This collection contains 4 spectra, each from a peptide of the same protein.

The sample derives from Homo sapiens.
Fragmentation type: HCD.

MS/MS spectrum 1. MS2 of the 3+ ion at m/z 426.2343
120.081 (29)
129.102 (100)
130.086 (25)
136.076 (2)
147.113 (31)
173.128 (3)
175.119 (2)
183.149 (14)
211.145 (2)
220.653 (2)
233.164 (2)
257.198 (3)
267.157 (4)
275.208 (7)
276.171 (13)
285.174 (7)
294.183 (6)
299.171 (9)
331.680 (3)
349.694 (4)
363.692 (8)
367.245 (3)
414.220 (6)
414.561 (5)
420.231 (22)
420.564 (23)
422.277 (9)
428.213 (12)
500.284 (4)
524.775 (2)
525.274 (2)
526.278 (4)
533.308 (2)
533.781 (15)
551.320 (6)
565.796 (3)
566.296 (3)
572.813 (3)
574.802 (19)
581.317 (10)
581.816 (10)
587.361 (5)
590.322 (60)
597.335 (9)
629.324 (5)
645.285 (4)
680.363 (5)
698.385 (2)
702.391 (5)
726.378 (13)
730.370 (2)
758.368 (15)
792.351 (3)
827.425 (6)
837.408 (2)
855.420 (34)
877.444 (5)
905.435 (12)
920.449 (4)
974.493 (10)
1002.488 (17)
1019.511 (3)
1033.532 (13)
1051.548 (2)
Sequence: PLRTEEEFKK, very high
Marked peaks: 129.102 is y1-H2O, 590.322 is y9++, 855.420 is b7, 147.113 is y1, 120.081 is immonium F, 130.086 is y1-NH3, 420.564 is p-NH3+++, 420.231 is p-H2O+++, 1002.488 is b8, 533.781 is y8++, 183.149 is a2, 276.171 is internal FK, 726.378 is b6, 428.213 is b7++, 974.493 is a8, 581.816 is y9-H2O++ iso1, 581.317 is y9-H2O++, 422.277 is y3, 597.335 is b5, 299.171 is b5++, 363.692 is b6++, 275.208 is y2, 827.425 is a7, 551.320 is y4, 680.363 is y5, 500.284 is internal LRTE, 267.157 is y4-H2O++, 331.680 is y5-H2O++, 367.245 is b3, 566.296 is b9++ iso1, 257.198 is y2-H2O, 565.796 is b9++, 533.308 is y4-H2O, 211.145 is b2, 698.385 is a6, 525.274 is y8-H2O++ iso1, 175.119 is b3-H2O++, 524.775 is y8-H2O++, 837.408 is b7-H2O

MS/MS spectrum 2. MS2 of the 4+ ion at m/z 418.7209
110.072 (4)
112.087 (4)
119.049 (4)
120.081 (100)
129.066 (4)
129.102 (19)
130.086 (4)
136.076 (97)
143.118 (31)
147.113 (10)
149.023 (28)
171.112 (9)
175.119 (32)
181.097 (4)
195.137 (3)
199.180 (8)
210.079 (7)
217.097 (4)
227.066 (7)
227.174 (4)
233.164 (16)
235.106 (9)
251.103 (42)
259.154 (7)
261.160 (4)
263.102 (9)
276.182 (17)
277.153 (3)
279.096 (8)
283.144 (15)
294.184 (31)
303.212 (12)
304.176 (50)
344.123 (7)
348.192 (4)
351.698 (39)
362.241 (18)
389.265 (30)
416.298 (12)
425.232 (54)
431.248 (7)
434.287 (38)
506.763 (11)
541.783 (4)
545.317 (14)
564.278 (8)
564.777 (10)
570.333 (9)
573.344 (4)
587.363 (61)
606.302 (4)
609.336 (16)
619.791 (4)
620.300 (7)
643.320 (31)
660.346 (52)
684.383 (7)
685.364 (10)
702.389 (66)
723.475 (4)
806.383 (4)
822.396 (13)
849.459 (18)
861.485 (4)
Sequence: RFLQDYFDGNLKR, very high
Marked peaks: 120.081 is immonium F, 136.076 is immonium Y, 702.389 is y6, 587.363 is y5, 425.232 is y7++, 660.346 is b5, 304.176 is b2, 251.103 is internal DY-CO, 351.698 is y6++, 175.119 is y1, 643.320 is b5-NH3, 294.184 is y5++, 389.265 is a3, 849.459 is y7, 276.182 is a2, 233.164 is internal FL-CO, 545.317 is b4, 303.212 is y2, 416.298 is y3, 506.763 is y8++, 685.364 is y6-NH3, 564.777 is y9++ iso1, 235.106 is internal FD-CO, 263.102 is internal FD, 570.333 is y5-NH3, 279.096 is internal DY, 564.278 is y9++, 684.383 is y6-H2O, 261.160 is internal FL, 806.383 is b6-NH3, 112.087 is immonium R-NH3

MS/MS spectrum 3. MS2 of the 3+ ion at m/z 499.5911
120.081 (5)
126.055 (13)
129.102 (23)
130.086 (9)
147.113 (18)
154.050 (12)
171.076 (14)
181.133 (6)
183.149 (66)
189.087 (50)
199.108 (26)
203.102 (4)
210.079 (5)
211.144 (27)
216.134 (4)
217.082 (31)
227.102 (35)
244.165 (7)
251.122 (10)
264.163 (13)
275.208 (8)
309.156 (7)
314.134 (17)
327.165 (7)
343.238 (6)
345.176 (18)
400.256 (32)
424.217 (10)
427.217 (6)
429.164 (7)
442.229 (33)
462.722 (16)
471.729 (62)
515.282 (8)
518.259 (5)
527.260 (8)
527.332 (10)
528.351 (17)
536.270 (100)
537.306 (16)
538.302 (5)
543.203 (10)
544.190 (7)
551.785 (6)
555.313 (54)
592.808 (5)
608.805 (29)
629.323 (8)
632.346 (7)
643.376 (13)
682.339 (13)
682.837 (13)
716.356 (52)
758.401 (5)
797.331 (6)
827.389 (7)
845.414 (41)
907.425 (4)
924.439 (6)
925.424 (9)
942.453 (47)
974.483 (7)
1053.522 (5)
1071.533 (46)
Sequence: KSEPIPESNDGPVK, very high
Marked peaks: 183.149 is internal PI-CO, 471.729 is y9++, 555.313 is b5, 716.356 is y7, 189.087 is internal SE-CO, 942.453 is y9, 227.102 is internal EP, 442.229 is b4, 400.256 is y4, 217.082 is internal SE, 211.144 is internal PI, 199.108 is b2-NH3, 129.102 is y1-H2O, 345.176 is b3, 147.113 is y1, 314.134 is internal SEP, 462.722 is y9-H2O++, 537.306 is b5-H2O, 543.203 is internal PESND, 424.217 is b4-H2O, 130.086 is y1-NH3, 925.424 is y9-NH3, 629.323 is y6, 515.282 is y5, 827.389 is y8-H2O, 327.165 is b3-H2O, 343.238 is y3, 924.439 is y9-H2O, 427.217 is internal SEPI, 216.134 is b2

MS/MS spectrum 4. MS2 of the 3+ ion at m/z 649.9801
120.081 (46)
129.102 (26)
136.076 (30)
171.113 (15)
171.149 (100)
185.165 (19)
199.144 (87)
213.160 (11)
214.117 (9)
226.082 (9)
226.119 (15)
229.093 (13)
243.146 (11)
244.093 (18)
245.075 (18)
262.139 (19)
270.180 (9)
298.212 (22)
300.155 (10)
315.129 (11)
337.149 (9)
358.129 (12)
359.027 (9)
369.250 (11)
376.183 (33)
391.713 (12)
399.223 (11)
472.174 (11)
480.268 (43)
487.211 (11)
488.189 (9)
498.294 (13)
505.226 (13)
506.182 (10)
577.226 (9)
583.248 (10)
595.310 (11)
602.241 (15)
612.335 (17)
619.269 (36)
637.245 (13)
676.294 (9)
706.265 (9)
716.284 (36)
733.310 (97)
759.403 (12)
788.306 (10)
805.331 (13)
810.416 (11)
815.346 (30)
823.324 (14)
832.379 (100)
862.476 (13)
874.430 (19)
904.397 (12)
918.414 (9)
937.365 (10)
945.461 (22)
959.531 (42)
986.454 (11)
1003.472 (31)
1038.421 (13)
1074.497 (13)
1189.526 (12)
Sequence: VVVAENFDEIVNNENKD, very high
Marked peaks: 171.149 is a2, 832.379 is y7, 733.310 is y6, 199.144 is b2, 120.081 is immonium F, 716.284 is y6-NH3, 619.269 is y5, 376.183 is y3, 1003.472 is b9, 815.346 is y7-NH3, 298.212 is b3, 945.461 is y8, 262.139 is y2, 874.430 is b8, 185.165 is internal IV-CO, 245.075 is internal DE, 244.093 is internal EN, 612.335 is b6, 602.241 is y5-NH3, 171.113 is internal VA, 1074.497 is y9, 505.226 is y4, 229.093 is internal NN, 498.294 is b5, 759.403 is b7, 1189.526 is y10, 399.223 is internal VVAE, 315.129 is internal AEN, 595.310 is b6-NH3, 243.146 is internal NK, 986.454 is b9-NH3, 487.211 is y4-H2O, 213.160 is internal IV, 369.250 is b4, 300.155 is internal VAE, 270.180 is internal VVA, 226.082 is internal EN-H2O, 214.117 is internal VN

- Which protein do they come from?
  Protein disulfide-isomerase A3 (PDIA3, P30101).

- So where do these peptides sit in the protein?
  PLRTEEEFKK (138-147), RFLQDYFDGNLKR (351-363), KSEPIPESNDGPVK (366-379), VVVAENFDEIVNNENKD (380-396).

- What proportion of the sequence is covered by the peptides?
  The coverage comes to 54 of 505 residues, or 11%.